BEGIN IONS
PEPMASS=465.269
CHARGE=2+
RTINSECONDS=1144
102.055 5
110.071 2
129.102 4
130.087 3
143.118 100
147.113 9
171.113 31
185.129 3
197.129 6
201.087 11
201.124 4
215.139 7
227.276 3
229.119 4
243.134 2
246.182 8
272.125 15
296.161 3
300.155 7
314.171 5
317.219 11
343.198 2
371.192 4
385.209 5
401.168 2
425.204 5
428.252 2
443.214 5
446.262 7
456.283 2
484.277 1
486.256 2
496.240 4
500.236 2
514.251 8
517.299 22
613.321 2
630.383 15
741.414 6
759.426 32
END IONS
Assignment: AVEIAEAVK, 99%
Molecular formula: C41H72N10O14
Cleavages seen: 7 of 8
Order not shown by the fragments: A1-V2
Identified fragments: y1 = 147.113 | y2 = 246.182 | y3 = 317.219 | y4 = 446.262 | y5 = 517.299 | y6 = 630.383 | y7 = 759.426 | b2 = 171.113 | b3 = 300.155 | b5 = 484.277 | b6 = 613.321 | y1-H2O = 129.102 | y1-NH3 = 130.087 | y4-H2O = 428.252 | y7-H2O = 741.414 | a2 = 143.118 | a5 = 456.283 | int. IA = 185.129 | int. AE = 201.087 | int. VE-CO = 201.124 | int. EI-CO = 215.139 | int. VE = 229.119 | int. EI = 243.134 | int. AEA = 272.125 | int. EIA-H2O = 296.161 | int. EIA = 314.171 | int. AEAV = 371.192 | int. IAEA = 385.209 | int. EIAE = 443.214 | Imm-E = 102.055

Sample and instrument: The proteins were cleaved with trypsin. Fragmentation: HCD.